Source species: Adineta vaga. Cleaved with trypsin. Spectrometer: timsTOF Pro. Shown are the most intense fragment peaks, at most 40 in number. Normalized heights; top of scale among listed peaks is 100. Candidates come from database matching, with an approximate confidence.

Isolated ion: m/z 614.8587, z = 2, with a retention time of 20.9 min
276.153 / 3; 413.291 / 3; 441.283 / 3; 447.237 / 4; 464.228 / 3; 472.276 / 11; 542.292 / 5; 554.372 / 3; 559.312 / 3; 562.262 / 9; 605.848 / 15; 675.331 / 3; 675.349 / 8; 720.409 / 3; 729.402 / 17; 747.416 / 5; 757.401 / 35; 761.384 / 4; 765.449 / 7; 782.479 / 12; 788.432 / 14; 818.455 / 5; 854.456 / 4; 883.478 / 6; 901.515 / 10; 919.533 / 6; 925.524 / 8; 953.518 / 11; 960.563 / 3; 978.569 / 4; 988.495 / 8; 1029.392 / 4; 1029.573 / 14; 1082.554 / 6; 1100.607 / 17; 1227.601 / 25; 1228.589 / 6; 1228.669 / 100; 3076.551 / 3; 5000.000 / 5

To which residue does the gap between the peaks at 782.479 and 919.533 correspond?
The match is histidine (H): gap 137.054, residue mass 137.059.

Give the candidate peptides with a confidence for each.
KAGAILLDHYK
Reliability: very high, 99%
Lower-ranked matches: none found

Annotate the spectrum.
413.291 a5
441.283 b5
447.237 y3
542.292 y10-NH3++
554.372 b6
562.262 y4
605.848 parent-H2O++
675.349 y5
765.449 b8-NH3
782.479 b8
788.432 y6
901.515 y7
919.533 b9
1029.573 y9
1100.607 y10